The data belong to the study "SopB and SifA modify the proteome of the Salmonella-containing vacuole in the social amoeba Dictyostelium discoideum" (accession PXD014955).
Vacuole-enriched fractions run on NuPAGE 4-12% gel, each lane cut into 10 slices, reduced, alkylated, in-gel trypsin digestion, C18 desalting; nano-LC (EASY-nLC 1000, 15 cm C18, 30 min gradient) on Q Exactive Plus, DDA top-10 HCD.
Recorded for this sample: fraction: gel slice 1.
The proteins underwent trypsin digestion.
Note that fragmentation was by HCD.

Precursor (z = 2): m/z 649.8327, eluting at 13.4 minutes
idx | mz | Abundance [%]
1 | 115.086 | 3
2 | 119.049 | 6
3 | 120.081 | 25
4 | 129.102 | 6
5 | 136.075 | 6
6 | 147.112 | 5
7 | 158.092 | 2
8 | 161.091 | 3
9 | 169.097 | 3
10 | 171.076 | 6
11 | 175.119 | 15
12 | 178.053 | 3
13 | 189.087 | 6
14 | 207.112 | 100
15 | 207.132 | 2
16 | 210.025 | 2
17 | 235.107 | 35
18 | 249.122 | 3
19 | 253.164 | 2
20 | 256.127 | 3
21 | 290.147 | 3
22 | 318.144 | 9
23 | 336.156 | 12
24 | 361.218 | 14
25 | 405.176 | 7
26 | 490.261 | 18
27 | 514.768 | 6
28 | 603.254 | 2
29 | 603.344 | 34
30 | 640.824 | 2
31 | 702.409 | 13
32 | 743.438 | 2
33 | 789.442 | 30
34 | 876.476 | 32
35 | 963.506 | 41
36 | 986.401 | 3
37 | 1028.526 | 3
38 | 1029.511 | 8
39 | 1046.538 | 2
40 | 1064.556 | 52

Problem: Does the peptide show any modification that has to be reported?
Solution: The answer is no.

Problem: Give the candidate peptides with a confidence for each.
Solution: SFTSSSVLESVR, probability 0.99

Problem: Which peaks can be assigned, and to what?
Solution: Imm-F at 120.081, y1-NH3 at 158.092, TS-CO internal at 161.091, TS-H2O internal at 171.076, y1 at 175.119, TS internal at 189.087, a2 at 207.112, b2 at 235.107, FT internal at 249.122, b3-H2O at 318.144, b3 at 336.156, y3 at 361.218, b4-H2O at 405.176, y4 at 490.261, y5 at 603.344, p-H2O++ at 640.824, y6 at 702.409, y7 at 789.442, y8 at 876.476, y9 at 963.506, y10-H2O at 1046.538, y10 at 1064.556